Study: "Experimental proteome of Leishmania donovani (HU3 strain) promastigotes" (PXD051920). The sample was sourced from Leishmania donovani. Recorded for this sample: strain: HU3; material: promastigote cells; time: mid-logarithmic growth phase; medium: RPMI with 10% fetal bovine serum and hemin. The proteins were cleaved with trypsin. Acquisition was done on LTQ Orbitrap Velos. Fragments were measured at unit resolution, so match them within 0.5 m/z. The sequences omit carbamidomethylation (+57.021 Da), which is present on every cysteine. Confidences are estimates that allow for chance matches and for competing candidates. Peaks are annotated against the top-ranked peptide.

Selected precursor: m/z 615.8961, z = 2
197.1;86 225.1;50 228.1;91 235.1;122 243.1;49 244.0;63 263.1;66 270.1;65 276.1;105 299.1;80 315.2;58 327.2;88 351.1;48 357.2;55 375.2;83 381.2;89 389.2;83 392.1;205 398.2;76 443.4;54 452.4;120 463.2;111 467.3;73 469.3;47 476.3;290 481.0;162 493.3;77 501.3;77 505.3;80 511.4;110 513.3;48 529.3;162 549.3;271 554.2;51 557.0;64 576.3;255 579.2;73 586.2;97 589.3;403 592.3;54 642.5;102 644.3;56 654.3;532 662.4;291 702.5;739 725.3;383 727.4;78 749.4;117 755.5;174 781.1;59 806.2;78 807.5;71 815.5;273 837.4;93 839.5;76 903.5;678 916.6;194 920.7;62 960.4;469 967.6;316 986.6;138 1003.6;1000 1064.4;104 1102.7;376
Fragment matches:
| m/z | ion |
|---|---|
| 228.1 | b2 |
| 315.2 | b3 |
| 357.2 | y3-18 |
| 375.2 | y3 |
| 398.2 | b4-18 |
| 476.3 | y4 |
| 493.3 | y9-18^2+ |
| 501.3 | a5 |
| 511.4 | b5-18 |
| 529.3 | b5 |
| 589.3 | y5 |
| 642.5 | b6 |
| 702.5 | y6 |
| 727.4 | a7 |
| 755.5 | b7 |
| 815.5 | y7 |
| 839.5 | b8-17 |
| 916.6 | y8 |
| 986.6 | y9-17 |
| 1003.6 | y9 |
| 1102.7 | y10 |
Ranking:
  KVSTILITLSR	secure, 99%
Modifications: none
Elemental formula: C55H103N15O16
Calculated mass: 1229.7707 Da
Error: +5.6 ppm
Intensity explained: 43%
Backbone bonds with an ion: 8 of 10
Taxon: Leishmania donovani
Precursor neutral mass: 1229.778 Da
Order not fixed by the main ion series: L9-R11